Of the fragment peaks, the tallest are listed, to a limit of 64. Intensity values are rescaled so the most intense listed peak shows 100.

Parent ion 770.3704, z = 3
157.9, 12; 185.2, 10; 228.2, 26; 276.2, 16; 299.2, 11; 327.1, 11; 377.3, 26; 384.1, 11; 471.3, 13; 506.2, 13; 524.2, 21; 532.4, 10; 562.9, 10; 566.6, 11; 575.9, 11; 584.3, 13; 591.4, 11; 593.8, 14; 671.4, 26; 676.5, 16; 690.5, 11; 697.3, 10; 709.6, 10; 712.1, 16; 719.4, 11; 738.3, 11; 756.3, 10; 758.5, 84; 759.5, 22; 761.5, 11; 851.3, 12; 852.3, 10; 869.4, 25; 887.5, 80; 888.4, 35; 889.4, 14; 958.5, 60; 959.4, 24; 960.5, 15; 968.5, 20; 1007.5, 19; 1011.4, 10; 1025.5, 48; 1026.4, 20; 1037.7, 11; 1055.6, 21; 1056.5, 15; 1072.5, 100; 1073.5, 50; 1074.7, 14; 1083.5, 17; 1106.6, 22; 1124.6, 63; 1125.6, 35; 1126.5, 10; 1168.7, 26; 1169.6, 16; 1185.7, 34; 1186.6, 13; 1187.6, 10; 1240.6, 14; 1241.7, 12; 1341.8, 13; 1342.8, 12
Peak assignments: y2+ +EK 276.2, y3+ +T 377.3, y4+ +F 524.2, y5+ +F 671.4, y6+ +S 758.5, y7+ +E 887.5, y8+ +A 958.5, y9+ +N 1072.5, y10+ +I 1185.7, y12+ +GV 1341.8, b6+ 697.3, b8+ +GD 869.4, b9+ +V 968.5, b10+ +G 1025.5, b11+ +V 1124.6, b11++ 562.9, b13++ +IN 676.5, b8-H2O+ 851.3, b10-H2O+ 1007.5, b11-H2O+ 1106.6, b14++ or y13-H2O++ 712.1, y6+ iso1 759.5, y7+ iso1 888.4, y8+ iso1 959.4, b10+ iso1 1026.4, y9+ iso1 1073.5, b11+ iso1 1125.6, y10+ iso1 1186.6, y12+ iso1 1342.8
Interpretation: IGDTFYGDVGVINAESFFTEK [99%]
Chemical formula: C106H153N23O35 | Intensity explained: 67% | Bonds covered: 13 of 20 | Source protein: NADH dehydrogenase (Ubiquinone) 24 kDa subunit (Ccel_2301, B8I4Y4) | Measured neutral mass: 2308.089 Da | Residues whose order the peaks leave open: I1-Y6, G7-D8, E20-K21

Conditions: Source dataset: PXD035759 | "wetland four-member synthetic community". Sample details: organism: Ruminiclostridium cellulolyticum + Desulfovibrio vulgaris + Methanospirillum hungatei + Methanosaeta concilii; strain: H10 + Hildenborough + JF-1 + GP6; material: cells (quad-culture cell pellet); medium: modified VM medium with 10 g/L cellulose. The proteins underwent trypsin digestion. MS2 spectra: HCD, acquired on LTQ Orbitrap Elite. Low-resolution MS/MS; allow 0.5 m/z on fragment masses.